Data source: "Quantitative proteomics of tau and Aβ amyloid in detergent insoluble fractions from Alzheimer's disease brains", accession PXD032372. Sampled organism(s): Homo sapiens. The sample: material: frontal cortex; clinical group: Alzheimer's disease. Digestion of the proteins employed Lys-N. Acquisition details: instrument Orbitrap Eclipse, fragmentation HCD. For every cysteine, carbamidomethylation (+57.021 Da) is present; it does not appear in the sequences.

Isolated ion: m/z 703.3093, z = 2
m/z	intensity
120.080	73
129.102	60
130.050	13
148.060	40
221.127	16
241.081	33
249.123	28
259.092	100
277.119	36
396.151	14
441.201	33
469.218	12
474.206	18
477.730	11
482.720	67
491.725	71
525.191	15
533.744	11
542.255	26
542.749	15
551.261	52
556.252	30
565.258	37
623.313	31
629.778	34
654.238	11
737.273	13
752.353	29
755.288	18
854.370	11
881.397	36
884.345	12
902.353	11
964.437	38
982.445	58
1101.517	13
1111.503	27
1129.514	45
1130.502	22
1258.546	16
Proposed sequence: KVEEHEETFEE, 99%
Mods: none; Chemical formula: C60H88N14O25; Calculated monoisotopic mass: 1404.6045 Da; Precursor mass error: -0.3 ppm; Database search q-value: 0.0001; From protein: Neurofilament medium polypeptide (NEFM, P07197); Location: 882-892; Taxon: Homo sapiens; Neutral mass: 1404.604 Da
Annotated peaks:
120.080	73	immonium F
129.102	60	unknown
130.050	13	y1-H2O
148.060	40	y1
221.127	16	internal TF-CO
241.081	33	unknown
249.123	28	internal TF
259.092	100	y2-H2O
277.119	36	internal FE
396.151	14	internal EEH
441.201	33	b7++
469.218	12	unknown
474.206	18	unknown
477.730	11	unknown
482.720	67	b8-H2O++
491.725	71	b8++
525.191	15	internal EEHE
533.744	11	unknown
542.255	26	unknown
542.749	15	unknown
551.261	52	unknown
556.252	30	b9-H2O++
565.258	37	b9++
623.313	31	b5
629.778	34	b10++
654.238	11	unknown
737.273	13	unknown
752.353	29	b6
755.288	18	unknown
854.370	11	unknown
881.397	36	b7
884.345	12	unknown
902.353	11	y7-H2O
964.437	38	b8-H2O
982.445	58	b8
1101.517	13	a9
1111.503	27	b9-H2O
1129.514	45	b9
1130.502	22	unknown
1258.546	16	b10